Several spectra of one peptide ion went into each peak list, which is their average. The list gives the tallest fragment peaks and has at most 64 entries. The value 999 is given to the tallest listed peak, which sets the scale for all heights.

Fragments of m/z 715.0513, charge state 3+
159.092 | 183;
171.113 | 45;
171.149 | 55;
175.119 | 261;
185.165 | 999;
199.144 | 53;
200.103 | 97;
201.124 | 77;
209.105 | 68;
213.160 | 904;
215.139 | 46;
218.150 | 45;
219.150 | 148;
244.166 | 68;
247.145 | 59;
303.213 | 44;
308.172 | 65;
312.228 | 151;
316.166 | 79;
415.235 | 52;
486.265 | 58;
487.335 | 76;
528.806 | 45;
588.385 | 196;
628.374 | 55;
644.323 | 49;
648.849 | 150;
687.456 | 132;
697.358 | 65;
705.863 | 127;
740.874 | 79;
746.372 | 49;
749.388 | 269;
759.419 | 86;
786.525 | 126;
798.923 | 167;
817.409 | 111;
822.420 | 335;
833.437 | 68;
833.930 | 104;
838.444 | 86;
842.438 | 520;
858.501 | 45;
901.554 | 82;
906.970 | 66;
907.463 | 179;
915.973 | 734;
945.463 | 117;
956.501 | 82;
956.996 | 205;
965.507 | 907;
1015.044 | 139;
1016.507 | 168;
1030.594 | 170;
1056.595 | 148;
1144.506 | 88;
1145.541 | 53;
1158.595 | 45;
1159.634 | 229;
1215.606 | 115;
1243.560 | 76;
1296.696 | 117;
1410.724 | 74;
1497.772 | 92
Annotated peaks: VV-CO internal (171.15) | y_1 (175.12) | a_2 (185.17) | VV internal (199.14) | VT internal (201.12) | b_2 (213.16) | VF-CO internal (219.15) | VF internal (247.15) | y_2 (303.21) | b_3 (312.23) | y_4 (487.34) | y_5 (588.39) | y_11^2 (648.85) | y_6 (687.46) | y_12-H2O^2 (697.36) | y_13-H2O^2 (740.87) | y_7 (786.53) | y_15-H2O^2 (833.93) | y_8 (901.55) | y_16-H2O^2 (907.46) | y_17-H2O^2 (957.00) | y_9 (1030.59) | y_10 (1159.63) | y_11 (1296.70)
Shortlist: {"IVVFSVSN(deam)HEEDVVTALKR": 0.99}
Modifications: deamidation on N8; Intensity explained: 45%; Taxon: Escherichia coli; Order taken from the database: I1-V2, F4-N8, A16-L17

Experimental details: Organism: Escherichia coli. Fragmentation | HCD.